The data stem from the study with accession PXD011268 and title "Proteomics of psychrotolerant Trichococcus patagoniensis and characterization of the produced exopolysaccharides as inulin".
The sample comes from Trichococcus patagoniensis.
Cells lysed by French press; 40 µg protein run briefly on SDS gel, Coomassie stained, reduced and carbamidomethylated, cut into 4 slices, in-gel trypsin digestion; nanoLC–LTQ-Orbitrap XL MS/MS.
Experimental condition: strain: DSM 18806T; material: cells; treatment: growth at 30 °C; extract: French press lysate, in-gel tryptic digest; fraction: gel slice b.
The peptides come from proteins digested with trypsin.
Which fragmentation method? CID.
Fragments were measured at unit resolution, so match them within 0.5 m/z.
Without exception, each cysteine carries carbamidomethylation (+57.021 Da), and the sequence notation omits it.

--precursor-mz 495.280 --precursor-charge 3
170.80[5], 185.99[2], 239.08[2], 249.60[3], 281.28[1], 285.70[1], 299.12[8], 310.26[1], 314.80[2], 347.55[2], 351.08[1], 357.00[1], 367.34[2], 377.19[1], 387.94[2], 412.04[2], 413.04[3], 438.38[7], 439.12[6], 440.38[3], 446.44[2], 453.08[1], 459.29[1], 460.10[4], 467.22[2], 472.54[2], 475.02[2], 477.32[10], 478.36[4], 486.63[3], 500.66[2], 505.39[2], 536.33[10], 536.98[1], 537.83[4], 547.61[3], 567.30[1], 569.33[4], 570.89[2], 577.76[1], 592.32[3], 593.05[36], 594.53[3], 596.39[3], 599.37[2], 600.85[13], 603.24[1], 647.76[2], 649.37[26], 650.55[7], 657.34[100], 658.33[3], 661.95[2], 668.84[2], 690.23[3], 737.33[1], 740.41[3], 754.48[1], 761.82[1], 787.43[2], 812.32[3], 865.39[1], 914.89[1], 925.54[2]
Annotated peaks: 569.33 (y5+) | 536.33 (y10++) | 600.85 (y11++ +E) | 657.34 (y12++ +L) | 170.80 (b2+ +AV) | 413.04 (b4+ +LE)
Best match: AVLEGMEGKPVVVR (0.90)
Molecular formula: C65H114N18O19S
Intensity explained: 40%
Bonds covered: 4 of 13
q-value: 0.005
Protein match: Phosphoenolpyruvate-protein phosphotransferase (C8U37_10192, A0A2T5IR09)
Location: 321-334
Species: Trichococcus patagoniensis
Residues the ladder does not order: A1-V2, G5-K9, P10-R14